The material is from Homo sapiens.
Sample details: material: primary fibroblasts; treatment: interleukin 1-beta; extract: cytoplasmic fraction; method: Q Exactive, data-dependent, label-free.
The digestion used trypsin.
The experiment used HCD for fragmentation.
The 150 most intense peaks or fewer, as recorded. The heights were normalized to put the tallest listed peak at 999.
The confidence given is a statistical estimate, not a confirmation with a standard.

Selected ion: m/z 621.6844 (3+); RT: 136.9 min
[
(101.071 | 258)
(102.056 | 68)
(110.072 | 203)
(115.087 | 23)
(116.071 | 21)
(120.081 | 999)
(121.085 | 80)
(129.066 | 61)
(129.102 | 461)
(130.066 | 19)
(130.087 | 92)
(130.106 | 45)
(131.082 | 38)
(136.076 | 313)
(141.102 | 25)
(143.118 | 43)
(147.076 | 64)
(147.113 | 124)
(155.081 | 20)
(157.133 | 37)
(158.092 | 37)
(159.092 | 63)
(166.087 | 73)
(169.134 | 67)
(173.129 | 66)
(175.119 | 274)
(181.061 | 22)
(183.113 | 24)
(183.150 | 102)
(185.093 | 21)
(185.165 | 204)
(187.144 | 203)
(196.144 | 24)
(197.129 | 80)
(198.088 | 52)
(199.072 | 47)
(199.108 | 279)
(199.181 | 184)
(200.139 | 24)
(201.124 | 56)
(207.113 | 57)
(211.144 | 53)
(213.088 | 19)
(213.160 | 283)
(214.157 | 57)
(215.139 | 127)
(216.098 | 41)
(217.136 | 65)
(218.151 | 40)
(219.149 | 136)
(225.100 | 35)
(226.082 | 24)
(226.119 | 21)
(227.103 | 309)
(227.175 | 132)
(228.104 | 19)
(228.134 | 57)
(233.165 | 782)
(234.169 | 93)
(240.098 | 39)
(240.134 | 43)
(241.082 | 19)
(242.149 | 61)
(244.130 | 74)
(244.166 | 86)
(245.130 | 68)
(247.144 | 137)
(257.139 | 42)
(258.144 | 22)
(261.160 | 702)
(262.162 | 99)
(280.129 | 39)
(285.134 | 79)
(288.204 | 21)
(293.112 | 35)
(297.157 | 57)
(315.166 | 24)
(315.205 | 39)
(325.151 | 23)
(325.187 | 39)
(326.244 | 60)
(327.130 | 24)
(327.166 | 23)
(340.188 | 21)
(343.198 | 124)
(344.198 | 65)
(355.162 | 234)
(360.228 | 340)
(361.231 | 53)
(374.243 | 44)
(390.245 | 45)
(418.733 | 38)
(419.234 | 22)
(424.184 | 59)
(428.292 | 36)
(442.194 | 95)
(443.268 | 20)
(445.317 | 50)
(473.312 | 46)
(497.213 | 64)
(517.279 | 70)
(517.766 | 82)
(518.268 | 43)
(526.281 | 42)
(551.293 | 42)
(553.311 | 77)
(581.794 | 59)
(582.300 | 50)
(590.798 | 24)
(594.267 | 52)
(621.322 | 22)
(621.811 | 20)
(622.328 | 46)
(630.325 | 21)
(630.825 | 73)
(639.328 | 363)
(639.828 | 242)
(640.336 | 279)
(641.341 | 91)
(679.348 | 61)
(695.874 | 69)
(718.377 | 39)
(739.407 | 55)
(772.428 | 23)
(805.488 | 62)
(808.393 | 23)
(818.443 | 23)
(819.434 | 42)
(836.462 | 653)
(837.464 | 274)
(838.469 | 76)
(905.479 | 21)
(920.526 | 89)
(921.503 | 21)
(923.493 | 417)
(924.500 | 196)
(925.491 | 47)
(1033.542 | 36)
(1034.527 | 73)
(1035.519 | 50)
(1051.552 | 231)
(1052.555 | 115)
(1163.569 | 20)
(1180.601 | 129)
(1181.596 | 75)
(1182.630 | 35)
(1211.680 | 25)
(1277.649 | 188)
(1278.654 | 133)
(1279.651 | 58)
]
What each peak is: 175.12 = y1 +R | 390.25 = y3 +SK | 553.31 = y4 +Y | 739.41 = y6 +VS | 836.46 = y7 +P | 418.73 = y7 2+ | 923.49 = y8 +S | 1051.55 = y9 +Q | 526.28 = y9 2+ | 1180.60 = y10 +E | 590.80 = y10 2+ | 1277.65 = y11 +P | 639.33 = y11 2+ | 695.87 = y12 2+ +L | 261.16 = b2 +LF | 360.23 = b3 +V | 473.31 = b4 +L | 158.09 = y1-NH3 | 818.44 = y7-H2O | 819.43 = y7-NH3 | 905.48 = y8-H2O | 1033.54 = y9-H2O | 1034.53 = y9-NH3 | 517.28 = y9-H2O 2+ | 517.77 = y9-NH3 2+ | 1163.57 = y10-NH3 | 581.79 = y10-H2O 2+ | 630.33 = y11-H2O 2+ | 233.17 = a2 | 445.32 = a4 | 169.13 = internal PV-CO | 183.15 = internal LP-CO | 185.09 = internal SP | 185.17 = internal VL-CO | 197.13 = internal PV | 198.09 = internal QS-H2O | 199.11 = internal PE-CO | 199.18 = internal LL-CO | 211.14 = internal LP | 213.16 = internal VL | 216.10 = internal QS | 219.15 = internal FV-CO | 227.10 = internal PE | 227.18 = internal LL | 247.14 = internal FV | 326.24 = internal VLL | 340.19 = internal LPE | 355.16 = internal PEQ | 442.19 = internal PEQS | 101.07 = imm(Q) | 102.06 = imm(E) | 120.08 = imm(F) | 136.08 = imm(Y) | 121.09 = imm(F) 13C | 228.10 = internal PE 13C | 234.17 = a2 13C | 262.16 = b2 13C | 361.23 = b3 13C | 419.23 = y7 2+ 13C | 518.27 = y9-NH3 2+ 13C | 582.30 = y10-H2O 2+ 13C | 639.83 = y11 2+ 13C | 837.46 = y7 13C | 838.47 = y7 13C2 | 924.50 = y8 13C | 1052.56 = y9 13C | 1181.60 = y10 13C | 1278.65 = y11 13C | 1279.65 = y11 13C2
Best hit: LFVLLPEQSPVSYSKR (prob. 0.99)
Modifications: none; Precursor mass error: +0.6 ppm; Intensity explained: 69%; Protein: Ubiquitin carboxyl-terminal hydrolase 47 (USP47, Q96K76); Protein positions: 824-839; Species: Homo sapiens; Neutral mass: 1862.031 Da; Order not shown by the fragments: L1-F2, V11-S12, S14-K15